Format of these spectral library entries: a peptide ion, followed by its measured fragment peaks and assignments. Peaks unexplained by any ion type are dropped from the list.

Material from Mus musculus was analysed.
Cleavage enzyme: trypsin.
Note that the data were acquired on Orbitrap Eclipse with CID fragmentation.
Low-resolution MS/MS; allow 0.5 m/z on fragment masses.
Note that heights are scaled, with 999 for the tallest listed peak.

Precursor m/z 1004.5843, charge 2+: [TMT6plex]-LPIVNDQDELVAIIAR
315.2	68	a1
343.2	187	b1
543.2	59	y5
553.3	63	b3
642.4	46	y6
652.5	89	b4
728.4	53	y13(2+)
755.4	64	y7
833.5	206	y15(2+)
881.4	206	b6
884.5	248	y8
1109.6	54	y10-H2O
1124.4	141	b8
1127.7	276	y10
1253.5	67	b9
1356.6	234	y12
1366.6	44	b10
1455.8	141	y13
1648.8	67	y15-NH3
1665.9	999	y15
Confidence: 0.99